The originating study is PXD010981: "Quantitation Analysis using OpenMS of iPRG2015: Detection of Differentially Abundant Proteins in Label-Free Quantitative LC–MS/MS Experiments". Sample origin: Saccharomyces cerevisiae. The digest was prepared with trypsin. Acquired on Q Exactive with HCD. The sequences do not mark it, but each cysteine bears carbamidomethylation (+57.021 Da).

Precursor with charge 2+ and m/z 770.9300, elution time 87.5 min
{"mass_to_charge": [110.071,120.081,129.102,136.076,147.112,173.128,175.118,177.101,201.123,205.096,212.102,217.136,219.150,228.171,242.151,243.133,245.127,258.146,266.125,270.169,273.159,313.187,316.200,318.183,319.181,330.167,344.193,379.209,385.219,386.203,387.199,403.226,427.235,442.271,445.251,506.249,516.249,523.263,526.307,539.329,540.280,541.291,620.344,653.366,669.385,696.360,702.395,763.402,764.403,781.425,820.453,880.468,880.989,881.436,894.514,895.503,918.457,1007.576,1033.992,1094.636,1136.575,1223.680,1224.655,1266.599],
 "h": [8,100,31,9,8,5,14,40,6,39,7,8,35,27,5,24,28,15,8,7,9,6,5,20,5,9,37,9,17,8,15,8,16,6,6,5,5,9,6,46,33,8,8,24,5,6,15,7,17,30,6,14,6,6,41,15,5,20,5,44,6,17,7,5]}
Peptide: GFLESLIQLHQQK
Assignment confidence: 90%
Mods: none | Molecular formula: C70H113N19O20 | Calculated monoisotopic mass: 1539.8409 Da | Share of listed intensity explained: 57% | Backbone bonds with an ion: 9 of 12 | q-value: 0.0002 | Source protein: Phosphoribosylformylglycinamidine synthase (ADE6, P38972) | Position in protein: 909-921 | Observed mass: 1539.845 Da
Peak annotations: 110.071 (Imm-H), 120.081 (Imm-F), 129.102 (y1-H2O), 147.112 (y1), 173.128 (SL-CO internal), 177.101 (a2), 201.123 (SL internal), 205.096 (b2), 242.151 (IQ internal), 243.133 (LE internal), 258.146 (y2-NH3), 266.125 (HQ internal), 318.183 (b3), 330.167 (LES internal), 379.209 (QLH internal), 385.219 (y3-H2O), 386.203 (y3-NH3), 403.226 (y3), 516.249 (b5-H2O), 523.263 (y4-NH3), 540.280 (y4), 653.366 (y5), 764.403 (y6-NH3), 781.425 (y6), 894.514 (y7), 1094.636 (y9), 1223.680 (y10)